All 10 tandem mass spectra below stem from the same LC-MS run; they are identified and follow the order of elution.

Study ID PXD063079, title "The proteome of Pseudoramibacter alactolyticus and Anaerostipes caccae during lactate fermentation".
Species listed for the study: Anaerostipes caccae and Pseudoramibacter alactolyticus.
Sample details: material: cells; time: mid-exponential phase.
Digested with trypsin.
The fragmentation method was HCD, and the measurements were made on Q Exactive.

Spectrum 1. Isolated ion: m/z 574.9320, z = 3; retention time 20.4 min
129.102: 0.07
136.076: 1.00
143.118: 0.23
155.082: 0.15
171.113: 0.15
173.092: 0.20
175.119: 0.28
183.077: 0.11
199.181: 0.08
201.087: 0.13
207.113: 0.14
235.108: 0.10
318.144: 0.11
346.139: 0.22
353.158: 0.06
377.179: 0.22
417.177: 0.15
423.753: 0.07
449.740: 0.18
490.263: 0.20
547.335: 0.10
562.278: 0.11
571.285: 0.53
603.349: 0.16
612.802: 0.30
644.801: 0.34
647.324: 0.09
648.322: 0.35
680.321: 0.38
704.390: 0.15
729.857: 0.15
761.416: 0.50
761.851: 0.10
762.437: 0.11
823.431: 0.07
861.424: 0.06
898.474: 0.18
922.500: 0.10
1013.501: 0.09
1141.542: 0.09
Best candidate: EAYAM(+15.99)GADHGTLISDR
Match probability: 99%
Theoretical neutral mass: 1721.7679 Da; Precursor mass error: +3.6 ppm; Explained intensity: 80%; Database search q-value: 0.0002; Taxon: Anaerostipes caccae
Assigned peaks:
129.102: 0.07 ?
136.076: 1.00 imm(Y)
143.118: 0.23 ?
155.082: 0.15 ?
171.113: 0.15 ?
173.092: 0.20 a2
175.119: 0.28 y1
183.077: 0.11 b2-18
199.181: 0.08 ?
201.087: 0.13 b2
207.113: 0.14 AY-28 internal
235.108: 0.10 AY internal
318.144: 0.11 ?
346.139: 0.22 b3-18
353.158: 0.06 ?
377.179: 0.22 y3
417.177: 0.15 b4-18
423.753: 0.07 ?
449.740: 0.18 y8^2
490.263: 0.20 y4
547.335: 0.10 ?
562.278: 0.11 y11-18^2
571.285: 0.53 y11^2
603.349: 0.16 y5
612.802: 0.30 y12-64^2
644.801: 0.34 y12^2
647.324: 0.09 ?
648.322: 0.35 y13-64^2
680.321: 0.38 y13^2
704.390: 0.15 y6
729.857: 0.15 y14-64^2
761.416: 0.50 y7
761.851: 0.10 y14^2
762.437: 0.11 ?
823.431: 0.07 ?
861.424: 0.06 ?
898.474: 0.18 y8
922.500: 0.10 ?
1013.501: 0.09 y9
1141.542: 0.09 ?

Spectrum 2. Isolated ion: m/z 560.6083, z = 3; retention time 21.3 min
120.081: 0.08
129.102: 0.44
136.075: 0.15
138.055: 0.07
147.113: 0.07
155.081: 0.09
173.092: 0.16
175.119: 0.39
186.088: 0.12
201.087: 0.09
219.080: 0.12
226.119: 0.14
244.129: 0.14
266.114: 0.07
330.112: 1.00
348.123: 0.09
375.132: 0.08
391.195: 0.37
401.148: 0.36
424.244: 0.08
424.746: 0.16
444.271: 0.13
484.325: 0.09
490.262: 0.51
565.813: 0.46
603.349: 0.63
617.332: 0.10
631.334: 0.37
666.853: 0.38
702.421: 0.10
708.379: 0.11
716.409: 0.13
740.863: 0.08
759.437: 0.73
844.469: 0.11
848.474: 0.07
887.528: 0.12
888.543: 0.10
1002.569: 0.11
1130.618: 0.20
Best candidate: EAM(+15.99)AMGADKGVLVTDR
Match probability: 99%
Theoretical neutral mass: 1678.8018 Da; Precursor mass error: +0.7 ppm; Explained intensity: 74%; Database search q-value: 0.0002; Taxon: Anaerostipes caccae
Assigned peaks:
120.081: 0.08 ?
129.102: 0.44 ?
136.075: 0.15 ?
138.055: 0.07 ?
147.113: 0.07 ?
155.081: 0.09 ?
173.092: 0.16 a2
175.119: 0.39 y1
186.088: 0.12 ?
201.087: 0.09 b2
219.080: 0.12 AM(+15.99) internal
226.119: 0.14 ?
244.129: 0.14 DK internal
266.114: 0.07 ?
330.112: 1.00 b3-18
348.123: 0.09 b3
375.132: 0.08 MGAD internal
391.195: 0.37 y3
401.148: 0.36 b4-18
424.244: 0.08 ?
424.746: 0.16 ?
444.271: 0.13 y8^2
484.325: 0.09 ?
490.262: 0.51 y4
565.813: 0.46 y11^2
603.349: 0.63 y5
617.332: 0.10 ?
631.334: 0.37 y12^2
666.853: 0.38 y13^2
702.421: 0.10 y6
708.379: 0.11 ?
716.409: 0.13 ?
740.863: 0.08 ?
759.437: 0.73 y7
844.469: 0.11 ?
848.474: 0.07 ?
887.528: 0.12 y8
888.543: 0.10 ?
1002.569: 0.11 y9
1130.618: 0.20 y11

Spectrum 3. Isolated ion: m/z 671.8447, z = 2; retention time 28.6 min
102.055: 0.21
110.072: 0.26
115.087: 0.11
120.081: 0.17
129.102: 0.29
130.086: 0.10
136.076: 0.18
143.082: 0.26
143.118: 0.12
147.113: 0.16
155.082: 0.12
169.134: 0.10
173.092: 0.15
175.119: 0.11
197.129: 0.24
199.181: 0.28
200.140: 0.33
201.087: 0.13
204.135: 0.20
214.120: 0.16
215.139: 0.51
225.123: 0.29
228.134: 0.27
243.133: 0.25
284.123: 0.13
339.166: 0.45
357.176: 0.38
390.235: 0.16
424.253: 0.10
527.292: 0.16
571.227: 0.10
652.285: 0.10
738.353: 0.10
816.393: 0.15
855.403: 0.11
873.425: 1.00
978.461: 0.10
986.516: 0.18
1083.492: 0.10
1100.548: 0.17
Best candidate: ELNIGSMAHSVGK
Match probability: 99%
Theoretical neutral mass: 1341.6711 Da; Precursor mass error: +2.8 ppm; Explained intensity: 63%; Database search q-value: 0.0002; Taxon: Anaerostipes caccae
Assigned peaks:
102.055: 0.21 a1
110.072: 0.26 imm(H)
115.087: 0.11 ?
120.081: 0.17 ?
129.102: 0.29 y1-18
130.086: 0.10 y1-17
136.076: 0.18 ?
143.082: 0.26 ?
143.118: 0.12 ?
147.113: 0.16 y1
155.082: 0.12 ?
169.134: 0.10 ?
173.092: 0.15 ?
175.119: 0.11 ?
197.129: 0.24 ?
199.181: 0.28 ?
200.140: 0.33 LN-28 internal
201.087: 0.13 ?
204.135: 0.20 y2
214.120: 0.16 ?
215.139: 0.51 a2
225.123: 0.29 b2-18
228.134: 0.27 LN internal
243.133: 0.25 b2
284.123: 0.13 ?
339.166: 0.45 b3-18
357.176: 0.38 b3
390.235: 0.16 y4
424.253: 0.10 ?
527.292: 0.16 ?
571.227: 0.10 ?
652.285: 0.10 ?
738.353: 0.10 ?
816.393: 0.15 b8
855.403: 0.11 ?
873.425: 1.00 y9
978.461: 0.10 ?
986.516: 0.18 y10
1083.492: 0.10 ?
1100.548: 0.17 y11

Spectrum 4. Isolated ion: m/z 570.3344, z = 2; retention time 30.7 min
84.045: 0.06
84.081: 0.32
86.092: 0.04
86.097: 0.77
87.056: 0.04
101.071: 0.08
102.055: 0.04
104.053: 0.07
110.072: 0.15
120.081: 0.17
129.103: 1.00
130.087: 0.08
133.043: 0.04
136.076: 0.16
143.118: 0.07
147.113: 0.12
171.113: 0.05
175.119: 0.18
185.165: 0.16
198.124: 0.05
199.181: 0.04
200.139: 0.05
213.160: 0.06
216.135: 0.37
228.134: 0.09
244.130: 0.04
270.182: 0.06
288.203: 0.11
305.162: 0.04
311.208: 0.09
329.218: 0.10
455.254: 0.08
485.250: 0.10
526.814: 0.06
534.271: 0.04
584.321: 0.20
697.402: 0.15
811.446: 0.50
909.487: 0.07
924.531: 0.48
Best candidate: SKINIVYFR
Match probability: 99%
Theoretical neutral mass: 1138.6499 Da; Precursor mass error: +3.8 ppm; Explained intensity: 65%; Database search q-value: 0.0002; Taxon: Anaerostipes caccae
Assigned peaks:
84.045: 0.06 ?
84.081: 0.32 imm(K-17)
86.092: 0.04 ?
86.097: 0.77 imm(L/I)
87.056: 0.04 imm(N)
101.071: 0.08 ?
102.055: 0.04 ?
104.053: 0.07 ?
110.072: 0.15 ?
120.081: 0.17 imm(F)
129.103: 1.00 ?
130.087: 0.08 ?
133.043: 0.04 ?
136.076: 0.16 imm(Y)
143.118: 0.07 ?
147.113: 0.12 ?
171.113: 0.05 ?
175.119: 0.18 y1
185.165: 0.16 IV-28 internal
198.124: 0.05 b2-18
199.181: 0.04 ?
200.139: 0.05 IN-28 internal
213.160: 0.06 IV internal
216.135: 0.37 b2
228.134: 0.09 IN internal
244.130: 0.04 ?
270.182: 0.06 ?
288.203: 0.11 ?
305.162: 0.04 y2-17
311.208: 0.09 b3-18
329.218: 0.10 b3
455.254: 0.08 ?
485.250: 0.10 y3
526.814: 0.06 y8^2
534.271: 0.04 ?
584.321: 0.20 y4
697.402: 0.15 y5
811.446: 0.50 y6
909.487: 0.07 ?
924.531: 0.48 y7

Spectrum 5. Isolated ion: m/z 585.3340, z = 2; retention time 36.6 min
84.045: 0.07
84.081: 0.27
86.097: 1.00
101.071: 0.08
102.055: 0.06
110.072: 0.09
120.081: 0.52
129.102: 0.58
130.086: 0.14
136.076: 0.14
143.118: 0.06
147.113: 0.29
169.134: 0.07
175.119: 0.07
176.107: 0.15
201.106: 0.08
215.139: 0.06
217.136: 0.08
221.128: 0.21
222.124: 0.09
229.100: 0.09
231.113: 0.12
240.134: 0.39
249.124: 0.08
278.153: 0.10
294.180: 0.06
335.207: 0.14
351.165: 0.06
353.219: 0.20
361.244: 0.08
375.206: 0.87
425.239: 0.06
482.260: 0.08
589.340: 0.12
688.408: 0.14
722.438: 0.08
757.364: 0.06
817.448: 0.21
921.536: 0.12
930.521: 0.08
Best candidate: (-17.03)-QKIEVTIPMK
Match probability: 99%
Theoretical neutral mass: 1168.6526 Da; Precursor mass error: +0.7 ppm; Explained intensity: 70%; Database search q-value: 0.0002; Taxon: Anaerostipes caccae
Assigned peaks:
84.045: 0.07 a1
84.081: 0.27 imm(K-17)
86.097: 1.00 imm(L/I)
101.071: 0.08 imm(Q)
102.055: 0.06 imm(E)
110.072: 0.09 ?
120.081: 0.52 ?
129.102: 0.58 y1-18
130.086: 0.14 y1-17
136.076: 0.14 ?
143.118: 0.06 ?
147.113: 0.29 y1
169.134: 0.07 ?
175.119: 0.07 ?
176.107: 0.15 ?
201.106: 0.08 PM-28 internal
215.139: 0.06 TI internal
217.136: 0.08 ?
221.128: 0.21 ?
222.124: 0.09 b2-18
229.100: 0.09 PM internal
231.113: 0.12 ?
240.134: 0.39 b2
249.124: 0.08 ?
278.153: 0.10 y2
294.180: 0.06 ?
335.207: 0.14 b3-18
351.165: 0.06 ?
353.219: 0.20 b3
361.244: 0.08 ?
375.206: 0.87 y3
425.239: 0.06 ?
482.260: 0.08 b4
589.340: 0.12 y5
688.408: 0.14 y6
722.438: 0.08 ?
757.364: 0.06 ?
817.448: 0.21 y7
921.536: 0.12 ?
930.521: 0.08 ?

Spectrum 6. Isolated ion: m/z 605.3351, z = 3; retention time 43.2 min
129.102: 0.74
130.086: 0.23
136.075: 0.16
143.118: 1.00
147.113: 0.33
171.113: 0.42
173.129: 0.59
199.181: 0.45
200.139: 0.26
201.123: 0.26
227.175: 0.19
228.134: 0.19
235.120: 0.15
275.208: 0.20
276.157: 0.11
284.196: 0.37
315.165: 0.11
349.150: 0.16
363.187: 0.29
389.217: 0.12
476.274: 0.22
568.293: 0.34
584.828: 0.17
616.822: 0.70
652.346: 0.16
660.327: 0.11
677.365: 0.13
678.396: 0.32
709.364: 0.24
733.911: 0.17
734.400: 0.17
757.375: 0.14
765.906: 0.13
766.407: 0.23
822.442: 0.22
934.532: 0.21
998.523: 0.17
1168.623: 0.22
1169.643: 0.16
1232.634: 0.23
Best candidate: GILINAPHYM(+15.99)IVLSEK
Match probability: 99%
Theoretical neutral mass: 1812.9808 Da; Precursor mass error: +1.5 ppm; Explained intensity: 80%; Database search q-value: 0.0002; Taxon: Anaerostipes caccae
Assigned peaks:
129.102: 0.74 y1-18
130.086: 0.23 y1-17
136.075: 0.16 imm(Y)
143.118: 1.00 a2
147.113: 0.33 y1
171.113: 0.42 b2
173.129: 0.59 LS-28 internal
199.181: 0.45 IL-28 internal
200.139: 0.26 IN-28 internal
201.123: 0.26 LS internal
227.175: 0.19 IL internal
228.134: 0.19 IN internal
235.120: 0.15 PH internal
275.208: 0.20 ?
276.157: 0.11 y2
284.196: 0.37 b3
315.165: 0.11 ?
349.150: 0.16 ?
363.187: 0.29 y3
389.217: 0.12 ?
476.274: 0.22 y4
568.293: 0.34 y9^2
584.828: 0.17 ?
616.822: 0.70 y10^2
652.346: 0.16 y11^2
660.327: 0.11 ?
677.365: 0.13 y12-64^2
678.396: 0.32 ?
709.364: 0.24 y12^2
733.911: 0.17 ?
734.400: 0.17 ?
757.375: 0.14 PHYM(+15.99)IV internal
765.906: 0.13 y13^2
766.407: 0.23 y13^2 M+1
822.442: 0.22 y14^2
934.532: 0.21 ?
998.523: 0.17 y8
1168.623: 0.22 ?
1169.643: 0.16 ?
1232.634: 0.23 y10

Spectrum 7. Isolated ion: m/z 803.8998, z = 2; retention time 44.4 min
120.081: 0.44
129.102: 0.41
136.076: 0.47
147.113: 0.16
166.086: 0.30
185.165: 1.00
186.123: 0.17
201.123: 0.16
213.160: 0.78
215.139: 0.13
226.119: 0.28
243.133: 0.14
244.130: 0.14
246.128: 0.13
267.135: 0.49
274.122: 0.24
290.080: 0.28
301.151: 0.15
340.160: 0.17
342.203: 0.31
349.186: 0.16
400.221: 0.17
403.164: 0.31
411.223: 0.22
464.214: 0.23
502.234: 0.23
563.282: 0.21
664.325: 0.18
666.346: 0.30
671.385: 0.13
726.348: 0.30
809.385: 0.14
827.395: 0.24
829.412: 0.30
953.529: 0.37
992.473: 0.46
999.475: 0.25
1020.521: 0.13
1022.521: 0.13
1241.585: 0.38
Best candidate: VLEC(+57.02)IYYGKDVTF
Match probability: 99%
Theoretical neutral mass: 1605.7749 Da; Precursor mass error: +6.3 ppm; Explained intensity: 70%; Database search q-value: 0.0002; Taxon: Anaerostipes caccae
Assigned peaks:
120.081: 0.44 imm(F)
129.102: 0.41 ?
136.076: 0.47 imm(Y)
147.113: 0.16 ?
166.086: 0.30 y1
185.165: 1.00 a2
186.123: 0.17 GK internal
201.123: 0.16 VT internal
213.160: 0.78 b2
215.139: 0.13 LE-28 internal
226.119: 0.28 ?
243.133: 0.14 LE internal
244.130: 0.14 KD internal
246.128: 0.13 C(+57.02)I-28 internal
267.135: 0.49 y2
274.122: 0.24 C(+57.02)I internal
290.080: 0.28 EC(+57.02) internal
301.151: 0.15 GKD internal
340.160: 0.17 ?
342.203: 0.31 b3
349.186: 0.16 YGK internal
400.221: 0.17 GKDV internal
403.164: 0.31 LEC(+57.02) internal
411.223: 0.22 ?
464.214: 0.23 YGKD internal
502.234: 0.23 b4
563.282: 0.21 ?
664.325: 0.18 ?
666.346: 0.30 y6
671.385: 0.13 ?
726.348: 0.30 ?
809.385: 0.14 ?
827.395: 0.24 ?
829.412: 0.30 y7
953.529: 0.37 ?
992.473: 0.46 y8
999.475: 0.25 ?
1020.521: 0.13 ?
1022.521: 0.13 ?
1241.585: 0.38 b10

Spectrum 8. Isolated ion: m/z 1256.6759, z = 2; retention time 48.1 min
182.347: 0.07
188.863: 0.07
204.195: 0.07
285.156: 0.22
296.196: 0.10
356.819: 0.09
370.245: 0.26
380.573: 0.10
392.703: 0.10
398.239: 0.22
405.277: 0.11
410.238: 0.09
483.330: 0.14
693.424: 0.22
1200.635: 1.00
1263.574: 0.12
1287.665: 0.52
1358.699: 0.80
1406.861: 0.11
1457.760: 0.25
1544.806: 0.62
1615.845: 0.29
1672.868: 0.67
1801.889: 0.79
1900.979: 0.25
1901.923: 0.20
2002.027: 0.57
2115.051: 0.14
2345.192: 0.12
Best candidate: GGIGLITVEGASVASPQGSLSTNQLR
Match probability: 90%
Theoretical neutral mass: 2511.3293 Da; Precursor mass error: +3.2 ppm; Explained intensity: 80%; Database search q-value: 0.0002; Taxon: Anaerostipes caccae
Assigned peaks:
182.347: 0.07 ?
188.863: 0.07 ?
204.195: 0.07 ?
285.156: 0.22 b4
296.196: 0.10 ?
356.819: 0.09 ?
370.245: 0.26 a5
380.573: 0.10 ?
392.703: 0.10 ?
398.239: 0.22 b5
405.277: 0.11 ?
410.238: 0.09 ?
483.330: 0.14 ?
693.424: 0.22 b8-18
1200.635: 1.00 y11
1263.574: 0.12 ?
1287.665: 0.52 y12
1358.699: 0.80 y13
1406.861: 0.11 ?
1457.760: 0.25 y14
1544.806: 0.62 y15
1615.845: 0.29 y16
1672.868: 0.67 y17
1801.889: 0.79 y18
1900.979: 0.25 y19
1901.923: 0.20 ?
2002.027: 0.57 y20
2115.051: 0.14 ?
2345.192: 0.12 ?

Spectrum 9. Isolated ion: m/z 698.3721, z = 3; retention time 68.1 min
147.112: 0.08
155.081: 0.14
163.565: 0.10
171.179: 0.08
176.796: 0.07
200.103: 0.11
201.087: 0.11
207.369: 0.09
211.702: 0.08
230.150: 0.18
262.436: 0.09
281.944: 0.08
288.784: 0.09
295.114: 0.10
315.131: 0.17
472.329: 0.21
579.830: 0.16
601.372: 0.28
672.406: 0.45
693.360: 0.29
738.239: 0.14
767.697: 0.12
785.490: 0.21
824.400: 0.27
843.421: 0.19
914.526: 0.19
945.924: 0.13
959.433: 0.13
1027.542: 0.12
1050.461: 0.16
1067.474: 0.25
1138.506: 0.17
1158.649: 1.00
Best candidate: AGADDYLTKPFEIAELLAR
Match probability: 90%
Theoretical neutral mass: 2092.0841 Da; Precursor mass error: +5.0 ppm; Explained intensity: 51%; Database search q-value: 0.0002; Taxon: Anaerostipes caccae
Assigned peaks:
147.112: 0.08 ?
155.081: 0.14 ?
163.565: 0.10 ?
171.179: 0.08 ?
176.796: 0.07 ?
200.103: 0.11 b3
201.087: 0.11 AE internal
207.369: 0.09 ?
211.702: 0.08 ?
230.150: 0.18 TK internal
262.436: 0.09 ?
281.944: 0.08 ?
288.784: 0.09 ?
295.114: 0.10 ?
315.131: 0.17 b4
472.329: 0.21 y4
579.830: 0.16 y10^2
601.372: 0.28 y5
672.406: 0.45 y6
693.360: 0.29 ?
738.239: 0.14 ?
767.697: 0.12 ?
785.490: 0.21 y7
824.400: 0.27 ?
843.421: 0.19 ?
914.526: 0.19 y8
945.924: 0.13 ?
959.433: 0.13 ?
1027.542: 0.12 ?
1050.461: 0.16 ?
1067.474: 0.25 ?
1138.506: 0.17 ?
1158.649: 1.00 y10

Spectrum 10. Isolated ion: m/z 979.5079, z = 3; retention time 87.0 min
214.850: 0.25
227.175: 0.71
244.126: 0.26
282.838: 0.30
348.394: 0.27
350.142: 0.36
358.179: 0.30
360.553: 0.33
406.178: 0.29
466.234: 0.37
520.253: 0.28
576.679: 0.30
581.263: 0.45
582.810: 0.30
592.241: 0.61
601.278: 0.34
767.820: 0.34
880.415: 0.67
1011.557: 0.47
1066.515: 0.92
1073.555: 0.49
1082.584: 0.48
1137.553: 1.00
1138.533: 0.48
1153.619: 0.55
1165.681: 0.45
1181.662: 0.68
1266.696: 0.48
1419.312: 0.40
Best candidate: ILIPM(+15.99)INEAIGIYADGVASVEGIDTAM(+15.99)K
Match probability: 90%
Theoretical neutral mass: 2935.4922 Da; Precursor mass error: +3.3 ppm; Explained intensity: 46%; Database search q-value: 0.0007; Taxon: Anaerostipes caccae
Assigned peaks:
214.850: 0.25 ?
227.175: 0.71 b2
244.126: 0.26 ?
282.838: 0.30 ?
348.394: 0.27 ?
350.142: 0.36 ?
358.179: 0.30 IPM(+15.99) internal
360.553: 0.33 ?
406.178: 0.29 ?
466.234: 0.37 y4
520.253: 0.28 ?
576.679: 0.30 ?
581.263: 0.45 y5
582.810: 0.30 ?
592.241: 0.61 ?
601.278: 0.34 ?
767.820: 0.34 ?
880.415: 0.67 y8
1011.557: 0.47 b9
1066.515: 0.92 y10
1073.555: 0.49 y11-64
1082.584: 0.48 ?
1137.553: 1.00 y11
1138.533: 0.48 ?
1153.619: 0.55 ?
1165.681: 0.45 ?
1181.662: 0.68 b11
1266.696: 0.48 ?
1419.312: 0.40 ?